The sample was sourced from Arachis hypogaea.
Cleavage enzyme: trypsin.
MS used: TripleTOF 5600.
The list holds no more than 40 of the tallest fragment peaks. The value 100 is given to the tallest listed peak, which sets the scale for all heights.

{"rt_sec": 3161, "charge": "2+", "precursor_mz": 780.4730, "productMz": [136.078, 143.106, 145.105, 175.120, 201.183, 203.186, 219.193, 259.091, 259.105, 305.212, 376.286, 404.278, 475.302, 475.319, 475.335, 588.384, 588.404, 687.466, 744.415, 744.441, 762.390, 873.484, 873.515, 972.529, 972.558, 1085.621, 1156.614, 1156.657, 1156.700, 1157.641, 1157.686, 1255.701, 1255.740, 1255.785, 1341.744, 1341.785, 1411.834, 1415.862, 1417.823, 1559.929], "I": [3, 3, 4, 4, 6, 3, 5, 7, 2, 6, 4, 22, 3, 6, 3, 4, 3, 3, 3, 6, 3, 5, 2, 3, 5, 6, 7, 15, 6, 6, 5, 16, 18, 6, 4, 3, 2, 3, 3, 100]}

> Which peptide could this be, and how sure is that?
* [iTRAQ8plex]-VALVESLAGQIR (confidence 0.99)

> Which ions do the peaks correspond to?
175.120 -> y1, 305.212 -> intact tag, 376.286 -> a1, 404.278 -> b1, 475.319 -> b2, 588.404 -> b3, 687.466 -> b4, 744.441 -> y7, 873.484 -> y8, 972.558 -> y9, 1085.621 -> y10, 1156.657 -> y11, 1255.701 -> b10-17

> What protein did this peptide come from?
dynamin GTPase (Ahy_B01g056286, A0A445AYL0), residues 286 to 297; it is shared, with other genes numbering 1.

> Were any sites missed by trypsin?
Count: 0.

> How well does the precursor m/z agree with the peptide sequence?
theoretical_mz=780.4747; error=-2.2 ppm.

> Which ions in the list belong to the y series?
y1, y7, y8, y9, y10 and y11.